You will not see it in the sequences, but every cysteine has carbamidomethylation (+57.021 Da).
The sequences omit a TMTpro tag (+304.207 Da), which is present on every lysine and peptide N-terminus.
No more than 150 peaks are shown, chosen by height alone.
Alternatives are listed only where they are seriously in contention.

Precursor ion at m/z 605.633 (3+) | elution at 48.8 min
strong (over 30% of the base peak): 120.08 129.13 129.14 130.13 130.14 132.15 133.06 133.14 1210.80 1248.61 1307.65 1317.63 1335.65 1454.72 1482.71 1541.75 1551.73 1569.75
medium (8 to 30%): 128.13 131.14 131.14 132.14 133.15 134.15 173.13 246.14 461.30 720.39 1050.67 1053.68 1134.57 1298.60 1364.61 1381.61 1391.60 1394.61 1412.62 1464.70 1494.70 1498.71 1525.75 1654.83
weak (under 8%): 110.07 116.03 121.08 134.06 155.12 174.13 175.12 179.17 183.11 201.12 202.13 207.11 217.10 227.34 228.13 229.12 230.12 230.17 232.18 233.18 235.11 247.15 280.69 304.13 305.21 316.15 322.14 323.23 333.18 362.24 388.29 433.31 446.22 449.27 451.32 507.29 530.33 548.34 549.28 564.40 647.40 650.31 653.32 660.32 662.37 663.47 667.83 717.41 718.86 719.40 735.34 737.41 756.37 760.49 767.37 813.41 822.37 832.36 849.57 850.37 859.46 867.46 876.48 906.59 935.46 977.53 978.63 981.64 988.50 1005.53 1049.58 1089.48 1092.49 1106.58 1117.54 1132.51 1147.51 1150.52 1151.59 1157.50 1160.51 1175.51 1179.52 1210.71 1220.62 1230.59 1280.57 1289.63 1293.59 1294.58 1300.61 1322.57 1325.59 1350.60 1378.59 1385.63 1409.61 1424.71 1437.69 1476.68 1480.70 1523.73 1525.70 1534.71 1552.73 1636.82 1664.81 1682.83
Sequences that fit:
  GVSGDREENSFSLN	99%
Bond coverage: 12 of 13
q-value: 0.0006
From protein: Microtubule-associated protein 2 (Map2, P15146)
Specificity: one end was not made by the enzyme
Marked peaks:
- y2, 246.14
- y3, 333.18
- b1, 362.24
- b2, 461.30
- b3, 548.34
- b5, 720.39
- b6, 876.48
- b7, 1005.53
- b8, 1134.57
- b9, 1248.61
- b10, 1335.65
- b11, 1482.71
- b12, 1569.75
- b13, 1682.83
- y1-17, 116.03
- y2-18, 228.13
- y2-17, 229.12
- y3-17, 316.15
- b3-18, 530.33
- b6-17, 859.46
- b7-17, 988.50
- b8-17, 1117.54
- b10-18, 1317.63
- b11-18, 1464.70
- b12-18, 1551.73
- b13-18, 1664.81
- a2, 433.31
- a7, 977.53
- a8, 1106.58
- a9, 1220.62
- a10, 1307.65
- a11, 1454.72
- a12, 1541.75
- a13, 1654.83
- SL-28 internal, 173.13
- SL-18 internal, 183.11
- SL internal, 201.12
- SF-28 internal, 207.11
- SF-18 internal, 217.10
- SF internal, 235.11
- SFS-18 internal, 304.13
- SFS internal, 322.14
- immonium F, 120.08
- whole tag, 305.21
- reporter, 128.13
- reporter, 129.13
- reporter, 129.14
- reporter, 130.13
- reporter, 130.14
- reporter, 131.14
- reporter, 131.14
- reporter, 132.14
- reporter, 132.15
- reporter, 133.14
- reporter, 133.15
- reporter, 134.15
- immonium F 13C, 121.08
- SL-28 internal 13C, 174.13
- SL internal 13C, 202.13
- y2-17 13C, 230.12
- y2 13C, 247.15
- b12-18 13C, 1552.73

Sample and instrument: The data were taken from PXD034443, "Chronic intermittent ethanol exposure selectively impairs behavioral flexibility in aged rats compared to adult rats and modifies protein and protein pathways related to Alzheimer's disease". The biological source of the sample is Rattus norvegicus. Sample conditions: material: hippocampus; time: aged (70 weeks old at start); tmt mix: ethanol gavage and water gavage rats; fraction: 13. Protein digestion was performed with trypsin. The spectra were recorded on Q Exactive HF.